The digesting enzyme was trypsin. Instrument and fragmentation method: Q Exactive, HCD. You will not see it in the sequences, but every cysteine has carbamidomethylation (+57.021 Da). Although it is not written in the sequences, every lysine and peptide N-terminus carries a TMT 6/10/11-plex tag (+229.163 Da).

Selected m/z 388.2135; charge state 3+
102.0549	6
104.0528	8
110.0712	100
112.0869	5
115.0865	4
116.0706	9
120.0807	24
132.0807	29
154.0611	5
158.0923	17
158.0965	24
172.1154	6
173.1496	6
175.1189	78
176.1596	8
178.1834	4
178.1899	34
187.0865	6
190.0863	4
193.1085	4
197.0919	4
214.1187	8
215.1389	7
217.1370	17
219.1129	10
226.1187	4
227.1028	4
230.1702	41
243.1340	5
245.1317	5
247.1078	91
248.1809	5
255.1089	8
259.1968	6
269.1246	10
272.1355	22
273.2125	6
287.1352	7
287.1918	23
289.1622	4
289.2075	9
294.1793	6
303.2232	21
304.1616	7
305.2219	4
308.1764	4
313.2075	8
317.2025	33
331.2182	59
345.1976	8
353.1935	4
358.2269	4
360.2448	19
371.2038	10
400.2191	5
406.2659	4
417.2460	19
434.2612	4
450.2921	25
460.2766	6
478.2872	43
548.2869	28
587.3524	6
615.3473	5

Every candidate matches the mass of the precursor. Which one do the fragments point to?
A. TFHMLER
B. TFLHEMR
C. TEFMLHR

TFHMLER, candidate A.

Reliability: secure
Peak assignments:
| m/z | ion |
|---|---|
| 110.0712 | H immonium |
| 175.1189 | y1 |
| 331.2182 | b1 |
| 478.2872 | b2 |
| 230.1702 | cleaved tag |
| 548.2869 | y4 |
| 450.2921 | a2 |
| 120.0807 | F immonium |
| 303.2232 | a1 |
| 417.2460 | y3 |
| 217.1370 | internal ML-CO |
| 158.0923 | y1-NH3 |
| 104.0528 | M immonium |
| 215.1389 | internal LE-CO |
| 287.1352 | y2-NH3 |
| 304.1616 | y2 |
| 102.0549 | E immonium |
| 587.3524 | a3 |
| 460.2766 | b2-H2O |
| 400.2191 | y3-NH3 |
| 615.3473 | b3 |
| 245.1317 | internal ML |
| 112.0869 | R-NH3 immonium |
| 243.1340 | internal LE |
| 308.1764 | b3^2+ |